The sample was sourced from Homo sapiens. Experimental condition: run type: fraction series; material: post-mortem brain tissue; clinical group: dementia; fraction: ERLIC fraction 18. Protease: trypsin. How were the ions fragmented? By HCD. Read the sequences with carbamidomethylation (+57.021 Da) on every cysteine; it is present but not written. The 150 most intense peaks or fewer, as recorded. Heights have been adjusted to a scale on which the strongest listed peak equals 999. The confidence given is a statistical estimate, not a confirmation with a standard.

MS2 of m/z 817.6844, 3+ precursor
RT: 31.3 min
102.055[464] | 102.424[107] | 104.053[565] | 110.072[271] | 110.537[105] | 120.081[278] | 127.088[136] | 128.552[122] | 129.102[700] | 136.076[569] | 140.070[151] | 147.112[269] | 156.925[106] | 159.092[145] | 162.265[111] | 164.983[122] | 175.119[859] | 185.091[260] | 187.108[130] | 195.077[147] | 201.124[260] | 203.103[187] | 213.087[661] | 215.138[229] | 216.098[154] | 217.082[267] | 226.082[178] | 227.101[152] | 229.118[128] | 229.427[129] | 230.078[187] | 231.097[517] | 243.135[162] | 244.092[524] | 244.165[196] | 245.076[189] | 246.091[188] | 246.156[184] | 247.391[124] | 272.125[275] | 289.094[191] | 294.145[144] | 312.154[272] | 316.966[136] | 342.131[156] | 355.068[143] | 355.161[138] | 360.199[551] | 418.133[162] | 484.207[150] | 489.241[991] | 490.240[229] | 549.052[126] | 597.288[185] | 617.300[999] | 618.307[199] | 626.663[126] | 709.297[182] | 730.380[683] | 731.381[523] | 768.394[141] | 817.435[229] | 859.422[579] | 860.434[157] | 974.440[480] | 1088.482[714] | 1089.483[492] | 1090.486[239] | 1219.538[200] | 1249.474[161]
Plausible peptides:
- (+43.01)-ETVGDLEAMNEMNDELQENAR | near certain
Calculated monoisotopic mass: 2450.0326 Da; Matched intensity: 46%; Backbone bonds with an ion: 10 of 20; Measured neutral mass: 2450.031 Da
Fragment matches:
m/z 617.300: y5
m/z 489.241: y4
m/z 175.119: y1
m/z 1088.482: y9
m/z 730.380: y6
m/z 859.422: y7
m/z 104.053: imm. M
m/z 360.199: y3
m/z 731.381: y6 M+1
m/z 1089.483: y9 M+1
m/z 974.440: y8
m/z 102.055: imm. E
m/z 272.125: int. VGD
m/z 1090.486: y9 M+2
m/z 490.240: y4 M+1
m/z 1219.538: y10
m/z 618.307: y5 M+1
m/z 246.156: y2
m/z 355.161: b3-H2O